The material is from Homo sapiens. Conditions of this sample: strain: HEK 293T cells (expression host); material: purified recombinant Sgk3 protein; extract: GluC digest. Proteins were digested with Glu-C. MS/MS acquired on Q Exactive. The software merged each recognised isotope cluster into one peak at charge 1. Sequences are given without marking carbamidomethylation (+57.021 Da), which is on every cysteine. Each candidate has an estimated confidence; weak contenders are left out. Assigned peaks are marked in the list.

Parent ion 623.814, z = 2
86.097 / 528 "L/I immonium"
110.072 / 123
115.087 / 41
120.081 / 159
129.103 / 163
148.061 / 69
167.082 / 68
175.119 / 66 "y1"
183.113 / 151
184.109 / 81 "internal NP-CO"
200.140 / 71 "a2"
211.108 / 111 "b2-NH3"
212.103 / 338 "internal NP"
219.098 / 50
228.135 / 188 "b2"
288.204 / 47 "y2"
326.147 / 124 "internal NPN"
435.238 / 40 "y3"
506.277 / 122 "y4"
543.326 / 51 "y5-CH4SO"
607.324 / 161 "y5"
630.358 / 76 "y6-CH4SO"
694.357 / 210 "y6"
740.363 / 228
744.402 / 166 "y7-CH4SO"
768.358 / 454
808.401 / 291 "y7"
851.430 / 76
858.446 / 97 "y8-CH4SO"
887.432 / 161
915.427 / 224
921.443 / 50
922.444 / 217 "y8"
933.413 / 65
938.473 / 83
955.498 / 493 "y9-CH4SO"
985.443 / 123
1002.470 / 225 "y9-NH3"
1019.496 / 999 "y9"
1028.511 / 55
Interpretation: LNPNNSTAM[+15.9949]LR (prob. 99%)
Chemical formula: C50H87N17O18S
Share of listed intensity explained: 67%
Bonds covered: 9 of 10
Taxon: Homo sapiens
Measured neutral mass: 1245.613 Da
Specificity: one end was not made by the enzyme